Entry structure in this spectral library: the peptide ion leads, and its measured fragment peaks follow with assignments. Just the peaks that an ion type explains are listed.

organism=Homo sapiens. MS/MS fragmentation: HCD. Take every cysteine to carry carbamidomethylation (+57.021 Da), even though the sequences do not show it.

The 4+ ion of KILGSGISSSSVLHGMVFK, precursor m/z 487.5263
110.072(9.46) "H immonium"
120.082(25.29) "F immonium"
129.103(57.03) "y1-18"
130.087(21.07) "y1-17"
147.077(21.41) "int. SS-28"
147.114(27.71) "y1"
157.062(15.53) "int. SS-18"
175.072(21.33) "int. SS"
256.130(7.26) "int. SSV-18"
274.140(6.77) "int. SSV"
294.182(32.10) "y2"
315.167(24.98) "int. LGSG"
337.261(5.38) "b3-18"
359.688(28.47) "y6^2"
393.251(6.50) "y3"
416.231(15.75) "y7^2"
425.198(6.86) "int. HGMV"
465.764(8.84) "b10^2"
509.282(16.25) "b11^2"
524.290(7.23) "y4"
528.352(25.88) "a6"
538.340(19.32) "b6-18"
552.798(29.35) "y10^2"
556.346(100.00) "b6"
581.316(55.71) "y5"
596.311(21.78) "y11^2"
639.829(19.03) "y12^2"
640.332(24.66) "y12^2 M+1"
641.435(8.02) "a7"
669.433(19.90) "b7"
718.370(63.82) "y6"
831.453(40.33) "y7"
930.528(8.92) "b10"
1017.546(8.61) "b11"
Estimated probability: 99%